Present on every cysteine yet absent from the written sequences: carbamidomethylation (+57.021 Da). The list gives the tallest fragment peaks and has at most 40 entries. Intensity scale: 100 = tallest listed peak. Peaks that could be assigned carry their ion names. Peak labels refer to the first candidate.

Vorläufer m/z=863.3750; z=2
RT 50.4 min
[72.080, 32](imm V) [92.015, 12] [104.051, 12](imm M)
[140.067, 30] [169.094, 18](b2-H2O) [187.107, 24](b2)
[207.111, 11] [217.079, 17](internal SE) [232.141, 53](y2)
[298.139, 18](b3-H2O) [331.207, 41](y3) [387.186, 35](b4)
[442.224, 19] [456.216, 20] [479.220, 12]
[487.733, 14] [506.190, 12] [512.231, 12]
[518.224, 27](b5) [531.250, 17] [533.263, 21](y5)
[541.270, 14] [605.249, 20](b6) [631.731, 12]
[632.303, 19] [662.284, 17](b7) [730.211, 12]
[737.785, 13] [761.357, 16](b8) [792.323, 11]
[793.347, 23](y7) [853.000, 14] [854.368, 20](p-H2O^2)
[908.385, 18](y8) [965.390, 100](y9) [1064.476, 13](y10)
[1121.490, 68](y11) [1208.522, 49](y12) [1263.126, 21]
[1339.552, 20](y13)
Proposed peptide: VSEAMSGVGDEMSDVGR
Probability correct: 0.99
Lower-ranked matches: nothing close
Modified residues: none | Calculated monoisotopic mass: 1724.7345 Da | Precursor mass error: +0.5 ppm | Share of listed intensity explained: 71% | Cleavages seen: 11 of 16 | Protein match: Phage-shock protein (pspA, I3R7X6) | Location: 152-168 | Organism: Haloferax mediterranei | Neutral mass: 1724.735 Da | Residues the ladder does not order: V1-S2, E3-A4, E11-M12, S13-D14, G16-R17

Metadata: The sample was taken from Haloferax mediterranei ATCC 33500. Sample details: strain: R-4 (ATCC 33500); material: membrane fraction (detergent micelles); genotype: wild type; treatment: anaerobic with 50 mM nitrate (denitrifying); time: 6 days anaerobic incubation; medium: 20% salt water with 0.5% yeast extract; extract: Triton X-100 solubilised membrane proteins; method: reversed-phase peptide LC, positive ESI QTOF, Auto MS/MS. The peptides result from digestion with trypsin. Peptide fragmentation: CID.